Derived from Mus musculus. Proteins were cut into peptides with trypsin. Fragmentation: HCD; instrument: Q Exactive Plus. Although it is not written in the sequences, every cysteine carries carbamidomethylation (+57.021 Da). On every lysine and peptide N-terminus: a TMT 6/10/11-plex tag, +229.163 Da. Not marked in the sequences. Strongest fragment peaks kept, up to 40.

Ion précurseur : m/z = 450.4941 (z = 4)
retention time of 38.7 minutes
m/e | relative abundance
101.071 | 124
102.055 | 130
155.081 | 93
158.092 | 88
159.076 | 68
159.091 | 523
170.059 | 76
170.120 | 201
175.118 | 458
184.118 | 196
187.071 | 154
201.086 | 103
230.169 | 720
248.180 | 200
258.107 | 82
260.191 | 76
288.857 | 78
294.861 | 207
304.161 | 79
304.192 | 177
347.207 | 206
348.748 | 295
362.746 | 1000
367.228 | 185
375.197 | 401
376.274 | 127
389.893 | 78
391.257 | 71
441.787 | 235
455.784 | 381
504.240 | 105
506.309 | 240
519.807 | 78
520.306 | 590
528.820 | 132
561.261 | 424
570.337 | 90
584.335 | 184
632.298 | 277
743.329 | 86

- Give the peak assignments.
  y1+ at 175.12; y2+ at 304.16; y3+ at 375.20; y4+ at 504.24; y5+ at 561.26; y6+ at 632.30; b1+ at 367.23; b1++ at 184.12; b2++ at 362.75; b3++ at 455.78; b3+++ at 304.19; b4++ at 520.31; b4+++ at 347.21; b5++ at 584.34; b5+++ at 389.89; y1-NH3+ at 158.09; y7-NH3+ at 743.33; internal GE-CO at 159.08; internal GE at 187.07; internal EA at 201.09; internal EQ at 258.11; Imm-Q at 101.07; Imm-E at 102.06; Imm-W at 159.09; intact tag at 230.17

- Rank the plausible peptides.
  HKWEQAGEAER - very strong, 99%

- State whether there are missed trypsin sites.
  1 missed, following K2.

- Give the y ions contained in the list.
  y1, y2, y3, y4, y5 and y6.

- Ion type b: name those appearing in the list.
  b1, b2, b3, b4 and b5.

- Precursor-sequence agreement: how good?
  Calculated m/z: 450.4955; error: -3.0 ppm.